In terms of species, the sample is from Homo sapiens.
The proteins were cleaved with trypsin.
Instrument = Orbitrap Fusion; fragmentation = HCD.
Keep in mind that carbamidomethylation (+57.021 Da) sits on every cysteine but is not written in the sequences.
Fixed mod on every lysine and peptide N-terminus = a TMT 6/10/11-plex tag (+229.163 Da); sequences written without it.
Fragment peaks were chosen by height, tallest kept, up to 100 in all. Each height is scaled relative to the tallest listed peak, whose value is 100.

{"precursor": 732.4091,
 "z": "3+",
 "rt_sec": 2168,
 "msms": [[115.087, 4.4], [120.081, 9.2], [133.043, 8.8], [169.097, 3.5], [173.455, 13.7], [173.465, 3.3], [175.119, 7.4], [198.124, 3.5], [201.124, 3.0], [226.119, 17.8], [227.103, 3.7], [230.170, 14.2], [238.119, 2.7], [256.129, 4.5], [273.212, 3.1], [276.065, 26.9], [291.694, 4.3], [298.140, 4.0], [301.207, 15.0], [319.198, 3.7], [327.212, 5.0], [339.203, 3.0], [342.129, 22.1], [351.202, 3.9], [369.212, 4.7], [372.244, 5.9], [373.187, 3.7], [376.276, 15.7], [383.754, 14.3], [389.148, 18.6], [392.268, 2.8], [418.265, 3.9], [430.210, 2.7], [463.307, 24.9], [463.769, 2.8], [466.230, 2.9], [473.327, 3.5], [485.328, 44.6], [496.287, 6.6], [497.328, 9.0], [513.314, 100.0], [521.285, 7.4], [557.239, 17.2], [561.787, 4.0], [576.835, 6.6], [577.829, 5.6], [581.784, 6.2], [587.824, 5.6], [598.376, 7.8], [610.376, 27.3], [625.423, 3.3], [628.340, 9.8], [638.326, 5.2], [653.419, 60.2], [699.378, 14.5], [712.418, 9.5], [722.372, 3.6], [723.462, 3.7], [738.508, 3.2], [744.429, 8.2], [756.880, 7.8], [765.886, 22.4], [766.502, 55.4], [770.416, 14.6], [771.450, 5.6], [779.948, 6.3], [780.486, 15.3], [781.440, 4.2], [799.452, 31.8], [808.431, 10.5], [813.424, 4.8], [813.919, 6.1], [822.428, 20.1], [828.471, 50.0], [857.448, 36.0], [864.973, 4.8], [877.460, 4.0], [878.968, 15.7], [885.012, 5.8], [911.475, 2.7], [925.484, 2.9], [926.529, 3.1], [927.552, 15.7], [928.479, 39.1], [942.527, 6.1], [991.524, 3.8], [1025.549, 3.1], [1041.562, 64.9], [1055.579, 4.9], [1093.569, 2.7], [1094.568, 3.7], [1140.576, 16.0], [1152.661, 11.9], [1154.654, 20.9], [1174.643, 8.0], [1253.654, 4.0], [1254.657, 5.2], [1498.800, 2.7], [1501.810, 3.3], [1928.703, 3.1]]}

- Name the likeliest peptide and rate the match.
  - AALPALCDLLASAADPQIR	99%

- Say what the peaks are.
  * 133.043 = C(cam) immonium
* 169.097 = int PA
* 175.119 = y1
* 198.124 = int PQ-CO
* 226.119 = int PQ
* 230.170 = intact tag
* 273.212 = a1
* 276.065 = int CD
* 301.207 = b1
* 339.203 = int PQI
* 372.244 = b2
* 389.148 = int LCD
* 485.328 = b3
* 496.287 = y4-NH3
* 513.314 = y4
* 521.285 = y10²⁺
* 557.239 = int PALCD
* 577.829 = y11²⁺
* 625.423 = a5
* 628.340 = y5
* 653.419 = b5
* 699.378 = y6
* 738.508 = a6
* 766.502 = b6
* 770.416 = y7
* 857.448 = y8
* 926.529 = b7
* 928.479 = y9
* 1041.562 = b8
* 1154.654 = b9